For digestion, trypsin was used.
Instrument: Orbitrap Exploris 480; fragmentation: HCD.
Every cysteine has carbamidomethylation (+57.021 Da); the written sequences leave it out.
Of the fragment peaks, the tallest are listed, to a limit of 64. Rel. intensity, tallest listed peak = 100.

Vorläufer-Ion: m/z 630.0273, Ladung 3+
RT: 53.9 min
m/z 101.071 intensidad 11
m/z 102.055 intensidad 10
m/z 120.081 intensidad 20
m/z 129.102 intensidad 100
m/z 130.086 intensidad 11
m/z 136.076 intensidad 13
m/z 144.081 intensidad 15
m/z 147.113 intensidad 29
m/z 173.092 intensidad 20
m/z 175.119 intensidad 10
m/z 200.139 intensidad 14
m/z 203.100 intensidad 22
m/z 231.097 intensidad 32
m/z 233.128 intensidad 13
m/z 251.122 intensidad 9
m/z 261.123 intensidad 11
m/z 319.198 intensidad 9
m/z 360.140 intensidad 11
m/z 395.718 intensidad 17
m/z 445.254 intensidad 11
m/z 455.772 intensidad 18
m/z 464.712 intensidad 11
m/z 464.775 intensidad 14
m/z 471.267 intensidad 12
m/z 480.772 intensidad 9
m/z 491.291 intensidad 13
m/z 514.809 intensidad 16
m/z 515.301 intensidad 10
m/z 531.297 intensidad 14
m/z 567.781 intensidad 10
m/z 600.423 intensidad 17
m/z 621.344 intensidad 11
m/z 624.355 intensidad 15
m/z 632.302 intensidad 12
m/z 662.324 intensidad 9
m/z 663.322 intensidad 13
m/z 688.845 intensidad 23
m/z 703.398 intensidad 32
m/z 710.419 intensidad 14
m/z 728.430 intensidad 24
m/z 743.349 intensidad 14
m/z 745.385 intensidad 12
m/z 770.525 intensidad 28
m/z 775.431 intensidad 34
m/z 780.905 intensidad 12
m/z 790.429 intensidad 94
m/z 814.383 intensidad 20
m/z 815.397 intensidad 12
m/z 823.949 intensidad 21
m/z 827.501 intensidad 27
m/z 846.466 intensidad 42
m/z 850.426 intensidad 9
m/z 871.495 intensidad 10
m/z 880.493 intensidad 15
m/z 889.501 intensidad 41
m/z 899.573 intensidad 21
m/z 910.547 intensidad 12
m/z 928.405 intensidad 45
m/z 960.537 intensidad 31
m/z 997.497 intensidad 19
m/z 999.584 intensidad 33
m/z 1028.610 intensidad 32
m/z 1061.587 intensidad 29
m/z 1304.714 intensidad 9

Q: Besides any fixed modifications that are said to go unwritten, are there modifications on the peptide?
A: No, nothing to report.

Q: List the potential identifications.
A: KLGSVVGSVTAVSGEKLEK
Est. probability: 99%

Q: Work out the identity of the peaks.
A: {"y(1)": 147.113, "y(6)": 703.398, "y(7)": 790.429, "y(7)++": 395.718, "y(8)": 889.501, "y(8)++": 445.254, "y(9)": 960.537, "y(9)++": 480.772, "y(10)": 1061.587, "y(10)++": 531.297, "y(12)++": 624.355, "y(13)": 1304.714, "y(17)++": 823.949, "y(18)++": 880.493, "b(8)": 728.430, "b(9)": 827.501, "b(10)++": 464.775, "b(11)": 999.584, "b(18)++": 871.495, "y(1)-H2O": 129.102, "y(1)-NH3": 130.086, "b(8)-H2O": 710.419, "b(10)-H2O": 910.547, "b(10)-H2O++": 455.772, "b(11)-H2O++": 491.291, "int(TA)": 173.092, "Imm-E": 102.055}
Probable second peptide in the scan: TEEEGLALLRK (2+), giving b(2) 231.097, b(3) 360.140, y(5) 600.423, y(7) 770.525, y(8) 899.573, y(9) 1028.610